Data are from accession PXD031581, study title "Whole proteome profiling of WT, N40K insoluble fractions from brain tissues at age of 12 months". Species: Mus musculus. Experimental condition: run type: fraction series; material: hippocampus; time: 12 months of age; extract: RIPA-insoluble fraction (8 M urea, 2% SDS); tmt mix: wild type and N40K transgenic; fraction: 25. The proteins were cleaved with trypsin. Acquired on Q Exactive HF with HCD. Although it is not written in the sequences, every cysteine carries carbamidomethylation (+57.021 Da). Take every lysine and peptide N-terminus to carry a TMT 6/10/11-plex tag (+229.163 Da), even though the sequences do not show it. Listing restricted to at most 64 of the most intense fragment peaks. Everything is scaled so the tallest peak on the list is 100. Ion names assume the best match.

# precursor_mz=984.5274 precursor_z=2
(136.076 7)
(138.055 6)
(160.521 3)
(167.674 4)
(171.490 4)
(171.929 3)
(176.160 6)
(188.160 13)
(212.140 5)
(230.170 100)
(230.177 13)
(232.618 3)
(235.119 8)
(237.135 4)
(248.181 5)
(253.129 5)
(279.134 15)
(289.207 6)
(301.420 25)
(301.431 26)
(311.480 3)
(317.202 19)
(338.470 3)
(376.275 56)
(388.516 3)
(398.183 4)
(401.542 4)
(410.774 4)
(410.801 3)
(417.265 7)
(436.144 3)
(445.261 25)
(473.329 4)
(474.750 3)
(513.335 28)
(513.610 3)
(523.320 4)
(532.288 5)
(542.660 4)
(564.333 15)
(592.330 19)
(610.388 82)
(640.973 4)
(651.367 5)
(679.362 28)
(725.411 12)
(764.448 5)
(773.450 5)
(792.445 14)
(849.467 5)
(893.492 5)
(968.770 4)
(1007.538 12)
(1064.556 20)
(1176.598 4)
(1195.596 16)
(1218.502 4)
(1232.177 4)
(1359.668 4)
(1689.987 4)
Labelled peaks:
136.076: imm. Y
230.170: intact tag
235.119: internal PH
289.207: a1+
317.202: b1+
376.275: y1+
398.183: internal YPH
417.265: a2+
445.261: b2+
513.335: y2+
564.333: a3+
592.330: b3+
610.388: y3+
651.367: a4+
679.362: b4+
764.448: a5+
773.450: y4+
792.445: b5+
893.492: b6+
1007.538: b7+
1064.556: b8+
1176.598: y8+
1195.596: b9+
Proposed sequence: SQFSLTNGMYPHK
Conf.: high
Modifications: only the fixed ones; Formula: C83[13C]8H140N20[15N]2O24S; Calculated monoisotopic mass: 1967.0341 Da; Precursor error: +3.1 ppm; Bonds covered: 12 of 12; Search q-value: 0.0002; Species: Mus musculus